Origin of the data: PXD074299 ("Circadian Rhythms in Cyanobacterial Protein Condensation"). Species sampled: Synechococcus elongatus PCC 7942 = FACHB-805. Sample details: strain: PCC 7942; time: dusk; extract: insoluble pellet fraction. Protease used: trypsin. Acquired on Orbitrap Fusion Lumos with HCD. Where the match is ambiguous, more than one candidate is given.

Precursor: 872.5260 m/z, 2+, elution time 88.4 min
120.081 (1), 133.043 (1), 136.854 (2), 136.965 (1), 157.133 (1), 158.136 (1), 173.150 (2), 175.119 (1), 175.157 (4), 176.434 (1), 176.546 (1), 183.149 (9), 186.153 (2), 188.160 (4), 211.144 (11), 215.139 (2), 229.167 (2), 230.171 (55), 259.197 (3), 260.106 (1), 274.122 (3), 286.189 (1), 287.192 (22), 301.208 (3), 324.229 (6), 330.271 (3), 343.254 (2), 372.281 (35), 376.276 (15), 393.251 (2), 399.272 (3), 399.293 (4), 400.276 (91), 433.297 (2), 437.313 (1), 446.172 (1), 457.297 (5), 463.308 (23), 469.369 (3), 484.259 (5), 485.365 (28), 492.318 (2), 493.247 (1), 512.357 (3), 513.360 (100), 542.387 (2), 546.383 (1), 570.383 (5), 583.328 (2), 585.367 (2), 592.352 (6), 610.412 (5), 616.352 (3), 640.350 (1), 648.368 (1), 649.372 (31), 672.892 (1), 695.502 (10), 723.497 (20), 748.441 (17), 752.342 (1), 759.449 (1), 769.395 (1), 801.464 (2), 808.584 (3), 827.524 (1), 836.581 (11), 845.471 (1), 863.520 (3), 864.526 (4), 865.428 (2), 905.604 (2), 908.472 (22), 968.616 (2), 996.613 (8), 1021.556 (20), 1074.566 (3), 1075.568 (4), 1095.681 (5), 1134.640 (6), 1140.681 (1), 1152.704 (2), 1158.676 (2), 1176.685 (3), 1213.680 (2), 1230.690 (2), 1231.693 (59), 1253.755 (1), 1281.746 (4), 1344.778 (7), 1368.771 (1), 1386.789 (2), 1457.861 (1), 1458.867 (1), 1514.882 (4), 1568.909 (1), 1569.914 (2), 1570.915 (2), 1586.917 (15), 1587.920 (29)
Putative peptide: (+229.16)-GLLPILC(+57.02)VGESK(+229.16)
Confidence: high, 99%
Calculated monoisotopic mass: 1743.0370 Da
Share of listed intensity explained: 81%
Backbone bonds with an ion: 11 of 11
Peak identities: 376.276 -> y1; 463.308 -> y2; 592.352 -> y3; 649.372 -> y4; 748.441 -> y5; 908.472 -> y6; 1021.556 -> y7; 1134.640 -> y8; 1231.693 -> y9; 616.352 -> y9++; 1344.778 -> y10; 672.892 -> y10++; 1457.861 -> y11; 287.192 -> b1; 400.276 -> b2; 513.360 -> b3; 610.412 -> b4; 723.497 -> b5; 836.581 -> b6; 996.613 -> b7; 1095.681 -> b8; 1152.704 -> b9; 1281.746 -> b10; 1368.771 -> b11; 1213.680 -> y9-H2O; 259.197 -> a1; 372.281 -> a2; 485.365 -> a3; 695.502 -> a5; 808.584 -> a6; 968.616 -> a7; 1253.755 -> a10; 863.520 -> p-H2O++; 183.149 -> int(LP-CO); 211.144 -> int(LP); 260.106 -> int(C(+57.02)V); 274.122 -> int(LC(+57.02)); 324.229 -> int(LLP); 437.313 -> int(LLPI); 446.172 -> int(C(+57.02)VGE); 484.259 -> int(PILC(+57.02)); 583.328 -> int(PILC(+57.02)V); 640.350 -> int(PILC(+57.02)VG); 133.043 -> imm C(cam); 230.171 -> cleaved tag; 1458.867 -> y11 M+1